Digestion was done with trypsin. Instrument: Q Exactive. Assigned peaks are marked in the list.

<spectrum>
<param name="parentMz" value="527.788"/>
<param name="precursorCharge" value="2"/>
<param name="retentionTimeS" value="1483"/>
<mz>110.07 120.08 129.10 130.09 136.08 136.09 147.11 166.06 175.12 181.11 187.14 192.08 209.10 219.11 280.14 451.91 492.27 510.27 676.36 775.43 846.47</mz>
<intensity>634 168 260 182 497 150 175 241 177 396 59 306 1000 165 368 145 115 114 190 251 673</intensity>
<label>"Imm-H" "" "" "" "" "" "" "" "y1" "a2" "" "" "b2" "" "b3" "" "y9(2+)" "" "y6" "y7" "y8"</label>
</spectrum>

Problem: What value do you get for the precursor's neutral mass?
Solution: The m/z less the proton mass (1.00728), all multiplied by 2, is 1053.561 Da.

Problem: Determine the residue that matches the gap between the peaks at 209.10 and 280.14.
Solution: Gap 71.04: alanine (A), residue mass 71.04.

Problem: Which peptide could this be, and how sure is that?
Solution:
  AHAVTELASR | high, 99%

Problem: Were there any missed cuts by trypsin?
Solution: There are none.

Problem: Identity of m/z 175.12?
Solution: That's y1 at m/z 175.12, in other words the last residue (R), charge 1+.

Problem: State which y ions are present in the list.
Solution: y1, y6, y7, y8 and y9.

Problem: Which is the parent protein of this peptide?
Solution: T-complex protein 1 subunit beta (CCT2, F6TK05), residues 470 to 479 (not unique: other genes encoding it, 1).